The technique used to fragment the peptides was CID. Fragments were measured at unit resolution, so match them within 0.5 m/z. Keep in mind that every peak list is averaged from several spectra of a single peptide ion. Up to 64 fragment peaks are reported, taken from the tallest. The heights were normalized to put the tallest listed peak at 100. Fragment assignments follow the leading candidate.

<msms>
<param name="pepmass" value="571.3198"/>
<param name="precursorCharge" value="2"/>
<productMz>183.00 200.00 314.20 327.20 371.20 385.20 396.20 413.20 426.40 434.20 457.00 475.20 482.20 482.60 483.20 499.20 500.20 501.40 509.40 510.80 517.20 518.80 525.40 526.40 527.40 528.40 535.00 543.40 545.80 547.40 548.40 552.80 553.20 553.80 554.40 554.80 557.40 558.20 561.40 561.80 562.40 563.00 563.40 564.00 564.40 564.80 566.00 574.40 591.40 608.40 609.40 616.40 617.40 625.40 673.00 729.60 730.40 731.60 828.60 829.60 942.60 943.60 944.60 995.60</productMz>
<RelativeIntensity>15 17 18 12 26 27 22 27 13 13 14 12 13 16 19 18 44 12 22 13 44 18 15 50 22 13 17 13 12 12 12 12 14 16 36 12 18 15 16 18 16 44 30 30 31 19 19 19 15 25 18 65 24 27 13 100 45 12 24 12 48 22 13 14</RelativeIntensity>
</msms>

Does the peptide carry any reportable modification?
No, none.

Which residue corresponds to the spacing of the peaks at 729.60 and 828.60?
Gap 99.00: valine (V), residue mass 99.07.

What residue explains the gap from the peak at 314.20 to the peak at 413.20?
Observed difference: 99.00. Matching residue: valine (V). Residue mass: 99.07.

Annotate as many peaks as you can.
517.20 -> y4, 616.40 -> y5, 729.60 -> y6, 828.60 -> y7, 942.60 -> y8, 314.20 -> b3, 413.20 -> b4, 526.40 -> b5, 625.40 -> b6, 995.60 -> b9, 396.20 -> b4-NH3, 608.40 -> b6-NH3, 385.20 -> a4, 562.40 -> p-H2O++, 527.40 -> b5 M+1, 617.40 -> y5 M+1, 730.40 -> y6 M+1, 829.60 -> y7 M+1, 943.60 -> y8 M+1

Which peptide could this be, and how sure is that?
AQNVLVQQNK (very high, 99%)

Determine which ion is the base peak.
The peak at m/z 729.60 is assigned to y6, which represents the last 6 residues (LVQQNK), charge 1+.

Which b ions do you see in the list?
b3, b4, b5, b6 and b9.

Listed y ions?
y4, y5, y6, y7 and y8.

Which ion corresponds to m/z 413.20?
The annotation at m/z 413.20 is b4, which stands for the first 4 residues (AQNV), charge 1+.